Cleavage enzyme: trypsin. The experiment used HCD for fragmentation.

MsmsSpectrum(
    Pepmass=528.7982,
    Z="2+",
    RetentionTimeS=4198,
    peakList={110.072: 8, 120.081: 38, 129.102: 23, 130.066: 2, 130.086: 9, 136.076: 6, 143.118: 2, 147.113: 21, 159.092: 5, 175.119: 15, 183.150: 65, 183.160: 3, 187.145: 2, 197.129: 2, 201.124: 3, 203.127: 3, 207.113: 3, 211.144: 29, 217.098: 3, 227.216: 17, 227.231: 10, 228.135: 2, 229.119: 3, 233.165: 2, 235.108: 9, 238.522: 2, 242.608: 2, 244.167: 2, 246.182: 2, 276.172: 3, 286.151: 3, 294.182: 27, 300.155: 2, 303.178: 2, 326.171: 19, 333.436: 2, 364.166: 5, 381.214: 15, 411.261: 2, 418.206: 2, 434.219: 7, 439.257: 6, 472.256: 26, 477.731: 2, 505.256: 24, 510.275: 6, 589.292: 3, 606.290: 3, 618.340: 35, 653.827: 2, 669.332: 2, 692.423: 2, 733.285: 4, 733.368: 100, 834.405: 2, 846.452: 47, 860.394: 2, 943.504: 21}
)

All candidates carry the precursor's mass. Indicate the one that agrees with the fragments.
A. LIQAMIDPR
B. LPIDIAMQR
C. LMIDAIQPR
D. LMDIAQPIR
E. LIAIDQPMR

B fits best.

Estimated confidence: very high
Fragment annotation: 175.119 is y1, 303.178 is y2, 434.219 is y3, 505.256 is y4, 618.340 is y5, 733.368 is y6, 846.452 is y7, 943.504 is y8, 472.256 is y8++, 211.144 is b2, 439.257 is b4, 286.151 is y2-NH3, 183.150 is a2, 411.261 is a4, 201.124 is ID-CO internal, 229.119 is ID internal, 300.155 is DIA internal, 326.171 is PID internal